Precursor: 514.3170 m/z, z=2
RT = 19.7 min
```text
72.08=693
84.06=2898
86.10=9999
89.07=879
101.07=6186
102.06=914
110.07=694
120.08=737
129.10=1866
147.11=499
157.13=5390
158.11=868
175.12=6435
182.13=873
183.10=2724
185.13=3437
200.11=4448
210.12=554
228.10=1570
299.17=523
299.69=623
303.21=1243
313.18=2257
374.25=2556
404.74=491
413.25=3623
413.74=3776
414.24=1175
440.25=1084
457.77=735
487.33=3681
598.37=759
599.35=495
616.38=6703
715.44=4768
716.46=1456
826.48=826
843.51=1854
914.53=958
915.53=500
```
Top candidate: LAQVELAKR
Certainty: secure, 99%
Mods: none; Theoretical neutral mass: 1026.6186 Da; Share of listed intensity explained: 74%; Cleavages seen: 8 of 8; Order taken from the database: none
Explained peaks: 175.12: y1 +R, 303.21: y2 +K, 374.25: y3 +A, 487.33: y4 +L, 616.38: y5 +E, 715.44: y6 +V, 843.51: y7 +Q, 914.53: y8 +A, 457.77: y8++, 185.13: b2 +LA, 313.18: b3 +Q, 598.37: y5-H2O, 599.35: y5-NH3, 299.69: y5-H2O++, 826.48: y7-NH3, 413.25: y7-H2O++, 413.74: y7-NH3++, 157.13: a2, 299.17: int. AQV, 72.08: immonium V, 86.10: immonium L/I, 101.07: immonium Q

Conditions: Biological source: Mus musculus. Conditions of this sample: strain: C57BL/6J; material: retina; extract: global proteome (no glycan enrichment). Peptides were produced with trypsin as the protease. Source instrument: LTQ Orbitrap Velos.